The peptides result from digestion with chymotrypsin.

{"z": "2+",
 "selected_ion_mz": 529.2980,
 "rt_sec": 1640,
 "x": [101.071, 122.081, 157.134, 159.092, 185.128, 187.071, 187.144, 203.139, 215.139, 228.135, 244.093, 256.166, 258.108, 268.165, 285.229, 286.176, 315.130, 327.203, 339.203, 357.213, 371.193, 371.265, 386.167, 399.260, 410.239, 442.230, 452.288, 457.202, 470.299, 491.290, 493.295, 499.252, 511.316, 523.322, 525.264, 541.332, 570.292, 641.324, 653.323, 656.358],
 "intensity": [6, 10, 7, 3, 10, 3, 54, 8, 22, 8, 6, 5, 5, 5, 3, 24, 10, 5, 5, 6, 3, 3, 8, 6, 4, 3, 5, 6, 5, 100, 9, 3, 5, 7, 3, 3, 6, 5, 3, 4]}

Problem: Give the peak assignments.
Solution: 203.139 is y2 | 215.139 is b2 | 286.176 is b3 | 399.260 is b4 | 470.299 is b5 | 541.332 is b6 | 656.358 is b7 | 185.128 is y2-H2O | 256.166 is y3-H2O | 499.252 is y5-H2O | 570.292 is y6-H2O | 641.324 is y7-H2O | 268.165 is b3-H2O | 452.288 is b5-H2O | 523.322 is b6-H2O | 187.144 is a2 | 371.265 is a4 | 258.108 is internal AAD | 315.130 is internal ADQ | 327.203 is internal AIAA | 371.193 is internal IAAD | 386.167 is internal AADQ | 101.071 is imm(Q)

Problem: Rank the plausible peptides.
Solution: TIAIAADQAIA (confident, 99%)

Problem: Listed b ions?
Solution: b2, b3, b4, b5, b6 and b7.

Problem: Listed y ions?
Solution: y2.

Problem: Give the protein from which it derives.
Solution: Carbohydrate binding domain cbm49 protein (ACA1_377670, L8GSU2), residues 215 to 225.